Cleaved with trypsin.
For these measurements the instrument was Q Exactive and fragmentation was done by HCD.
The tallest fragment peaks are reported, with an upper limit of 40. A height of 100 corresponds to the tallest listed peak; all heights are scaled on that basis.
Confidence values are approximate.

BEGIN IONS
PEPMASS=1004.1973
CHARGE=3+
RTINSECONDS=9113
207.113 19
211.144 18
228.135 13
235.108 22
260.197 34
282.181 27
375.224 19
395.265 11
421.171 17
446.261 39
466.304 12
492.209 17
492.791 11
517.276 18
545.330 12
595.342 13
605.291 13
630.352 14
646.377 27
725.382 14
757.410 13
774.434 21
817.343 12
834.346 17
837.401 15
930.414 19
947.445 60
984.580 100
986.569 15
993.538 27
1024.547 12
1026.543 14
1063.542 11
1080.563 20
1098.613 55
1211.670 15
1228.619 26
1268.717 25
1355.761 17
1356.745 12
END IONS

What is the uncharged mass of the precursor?
M = (m/z − 1.00728) × 3 = 3009.570 Da.

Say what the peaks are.
260.197: y2+ +IK
375.224: y3+ +D
446.261: y4+ +A
545.330: y5+ +V
646.377: y6+ +T
774.434: y7+ +Q
984.580: y9+ +PI
492.791: y9++
1098.613: y10+ +N
1268.717: y12+ +GL
1355.761: y13+ +S
235.108: b2+ +AY
421.171: b4+ +AD
492.209: b5+ +A
605.291: b6+ +L
947.445: b9+ +DNI
1228.619: b12+ +PLA
757.410: y7-NH3+
817.343: b8-NH3+
930.414: b9-NH3+
207.113: a2+
211.144: internal IP
228.135: internal NI
282.181: internal PLA
395.265: internal IPLA
466.304: internal PLALA
595.342: internal PLALAE

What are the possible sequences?
AYADALDNIPLALAENSGLNPIQTVADIK
ID confidence: 99%
Next best: nothing close